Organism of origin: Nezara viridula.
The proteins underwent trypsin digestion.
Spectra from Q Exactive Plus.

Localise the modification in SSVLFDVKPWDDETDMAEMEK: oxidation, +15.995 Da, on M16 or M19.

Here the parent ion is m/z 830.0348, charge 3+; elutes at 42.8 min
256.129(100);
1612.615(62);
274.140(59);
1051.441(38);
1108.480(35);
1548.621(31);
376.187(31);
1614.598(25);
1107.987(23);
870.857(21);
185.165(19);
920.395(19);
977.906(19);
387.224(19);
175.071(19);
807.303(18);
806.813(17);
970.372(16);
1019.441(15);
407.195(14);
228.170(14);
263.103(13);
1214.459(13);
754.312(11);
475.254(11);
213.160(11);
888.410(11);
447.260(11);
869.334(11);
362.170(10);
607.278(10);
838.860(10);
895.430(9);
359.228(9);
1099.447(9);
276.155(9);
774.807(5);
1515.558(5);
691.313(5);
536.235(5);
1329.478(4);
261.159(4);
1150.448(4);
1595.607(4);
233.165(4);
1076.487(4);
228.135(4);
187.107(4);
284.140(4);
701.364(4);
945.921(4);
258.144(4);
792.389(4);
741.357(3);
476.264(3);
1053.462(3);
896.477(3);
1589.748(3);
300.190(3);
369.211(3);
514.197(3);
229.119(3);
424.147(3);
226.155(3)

M16, not M19, is consistent with y3 at 407.195, y4 at 536.235 and y5 at 607.278. SSVLFDVKPWDDETDM(ox)AEMEK, with M16 as the site.

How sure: confident
Peak labels:
mz,ion
276.155,y2
407.195,y3
536.235,y4
607.278,y5
754.312,y6
869.334,y7
970.372,y8
1099.447,y9
1214.459,y10
1329.478,y11
1515.558,y12
1612.615,y13
806.813,y13(2+)
870.857,y14(2+)
920.395,y15(2+)
977.906,y16(2+)
1051.441,y17(2+)
1107.987,y18(2+)
175.071,b2
274.140,b3
387.224,b4
258.144,y2-H2O
1548.621,y13-CH4SO
1595.607,y13-NH3
774.807,y13-CH4SO(2+)
838.860,y14-CH4SO(2+)
1019.441,y17-CH4SO(2+)
256.129,b3-H2O
369.211,b4-H2O
359.228,a4
185.165,internal VL-CO
187.107,internal SV
213.160,internal VL
226.155,internal KP
228.170,internal VK
233.165,internal LF-CO
261.159,internal LF
263.103,internal FD
284.140,internal PW
300.190,internal SVL
362.170,internal FDV
376.187,internal LFD
447.260,internal SVLF
475.254,internal VLFD
514.197,internal PWDD
1108.480,y18(2+) M+1